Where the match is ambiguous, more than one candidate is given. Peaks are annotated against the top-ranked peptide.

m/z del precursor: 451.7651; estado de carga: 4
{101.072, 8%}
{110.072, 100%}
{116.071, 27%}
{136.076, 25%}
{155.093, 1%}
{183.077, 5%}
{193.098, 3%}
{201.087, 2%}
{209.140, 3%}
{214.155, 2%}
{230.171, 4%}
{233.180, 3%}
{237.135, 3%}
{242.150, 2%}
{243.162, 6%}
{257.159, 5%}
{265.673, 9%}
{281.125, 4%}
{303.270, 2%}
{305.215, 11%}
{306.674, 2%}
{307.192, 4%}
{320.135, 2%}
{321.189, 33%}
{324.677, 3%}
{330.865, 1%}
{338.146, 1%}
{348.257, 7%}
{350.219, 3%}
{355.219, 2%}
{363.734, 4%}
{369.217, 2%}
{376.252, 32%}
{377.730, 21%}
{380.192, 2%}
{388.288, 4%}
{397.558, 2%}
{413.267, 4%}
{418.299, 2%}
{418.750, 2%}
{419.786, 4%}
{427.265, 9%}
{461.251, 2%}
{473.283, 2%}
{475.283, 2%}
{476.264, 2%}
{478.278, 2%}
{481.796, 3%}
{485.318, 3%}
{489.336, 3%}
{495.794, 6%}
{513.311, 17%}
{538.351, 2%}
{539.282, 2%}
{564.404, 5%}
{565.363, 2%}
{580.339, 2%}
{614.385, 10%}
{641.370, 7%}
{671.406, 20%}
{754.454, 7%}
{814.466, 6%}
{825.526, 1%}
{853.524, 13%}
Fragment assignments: {"614.385": "y2 +YK[+304.2071]", "671.406": "y3 +G", "814.466": "y4 +E[+14.0157]", "476.264": "y5²⁺ +H", "376.252": "b1 +[+304.2071]-A", "513.311": "b2 +H", "257.159": "b2²⁺", "641.370": "b3 +Q", "321.189": "b3²⁺", "754.454": "b4 +L", "377.730": "b4²⁺", "853.524": "b5 +V", "427.265": "b5²⁺", "495.794": "b6²⁺ +H", "330.865": "b6³⁺", "397.558": "b8³⁺ +E[+14.0157]G", "369.217": "b4-NH3²⁺", "418.750": "b5-NH3²⁺", "348.257": "a1", "485.318": "a2", "825.526": "a5", "183.077": "internal E[+14.0157]G-H2O", "201.087": "internal E[+14.0157]G", "209.140": "internal VH-CO", "214.155": "internal QL-CO", "237.135": "internal VH", "242.150": "internal QL", "281.125": "internal HE[+14.0157]", "320.135": "internal HE[+14.0157]G-H2O", "338.146": "internal HE[+14.0157]G", "350.219": "internal LVH", "380.192": "internal VHE[+14.0157]", "478.278": "internal HQLV", "101.072": "imm Q", "110.072": "imm H", "136.076": "imm Y", "305.215": "tag ion"}
First choice: [+304.2071]-AHQLVHE[+14.0157]GYK[+304.2071] (90%)
Mods: a TMTpro tag on the N-terminus, methylation on E7 and a TMTpro tag on K10; Chemical formula: C70[13C]14H132N18[15N]4O21; Theoretical neutral mass: 1803.0288 Da; Precursor error: +1.4 ppm; Protein: Serine/threonine-protein phosphatase 6 catalytic subunit (PPP6C, O00743); Protein positions: 236-245; Order not shown by the fragments: Y9-K10

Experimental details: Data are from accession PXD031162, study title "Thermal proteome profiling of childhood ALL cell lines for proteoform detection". The sample was prepared from Homo sapiens. Cells heated 3 min at 8 temperatures (41–63 °C), freeze-thaw lysis, soluble fraction digested with Lys-C/trypsin, TMTpro 16-plex labeled (two cell lines per set), HiRIEF fractionation (pI 3-10), nanoLC C18 on Q Exactive HF, DDA top5 HCD. Recorded for this sample: material: cells; health: childhood B cell precursor acute lymphoblastic leukemia; extract: soluble protein after heat treatment; fraction: 57. For digestion, trypsin was used. Acquired on Q Exactive HF with HCD.